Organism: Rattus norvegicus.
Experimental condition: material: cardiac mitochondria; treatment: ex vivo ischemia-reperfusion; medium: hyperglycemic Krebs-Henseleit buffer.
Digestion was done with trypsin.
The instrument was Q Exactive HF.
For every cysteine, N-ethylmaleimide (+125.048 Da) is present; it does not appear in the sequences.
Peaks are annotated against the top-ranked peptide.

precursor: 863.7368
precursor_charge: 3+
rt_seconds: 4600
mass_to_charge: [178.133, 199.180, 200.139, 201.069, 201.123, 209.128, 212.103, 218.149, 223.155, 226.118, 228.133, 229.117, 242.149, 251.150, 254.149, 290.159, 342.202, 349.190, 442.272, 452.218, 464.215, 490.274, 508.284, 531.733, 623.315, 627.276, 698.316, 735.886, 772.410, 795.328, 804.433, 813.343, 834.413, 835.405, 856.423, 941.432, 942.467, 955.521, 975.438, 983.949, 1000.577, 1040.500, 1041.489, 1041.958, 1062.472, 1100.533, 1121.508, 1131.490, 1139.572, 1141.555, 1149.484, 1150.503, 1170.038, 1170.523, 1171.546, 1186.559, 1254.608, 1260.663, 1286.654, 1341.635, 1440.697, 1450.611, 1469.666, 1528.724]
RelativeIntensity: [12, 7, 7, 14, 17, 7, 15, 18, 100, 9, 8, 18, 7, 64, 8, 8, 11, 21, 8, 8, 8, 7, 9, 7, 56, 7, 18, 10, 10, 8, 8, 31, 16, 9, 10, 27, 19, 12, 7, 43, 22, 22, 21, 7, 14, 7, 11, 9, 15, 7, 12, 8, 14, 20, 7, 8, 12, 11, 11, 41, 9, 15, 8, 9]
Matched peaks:
218.149,y2
349.190,y3
464.215,y4
627.276,y5
698.316,y6
813.343,y7
941.432,y8
1040.500,y9
1139.572,y10
1254.608,y11
1341.635,y12
1440.697,y13
983.949,y17++
1170.038,y21++
251.150,b2
508.284,b5
623.315,b6
834.413,b8
1062.472,b9
531.733,b9++
1149.484,b10
1450.611,b13
200.139,y2-H2O
201.123,y2-NH3
795.328,y7-H2O
975.438,y17-NH3++
290.159,b3-H2O
490.274,b5-H2O
1131.490,b10-H2O
223.155,a2
1121.508,a10
212.103,PN internal
229.117,ID internal
Assignment: HIGSIDPNCSVSDVVKDAYDMAK - 99%
Modified residues: only the fixed ones
Formula: C110H173N29O39S2
Theoretical neutral mass: 2588.1887 Da
Precursor mass error: -0.0 ppm
Backbone bonds with an ion: 17 of 22
Protein match: [Pyruvate dehydrogenase (acetyl-transferring)] kinase isozyme 2, mitochondrial (Pdk2, Q64536)
Position in protein: 187-209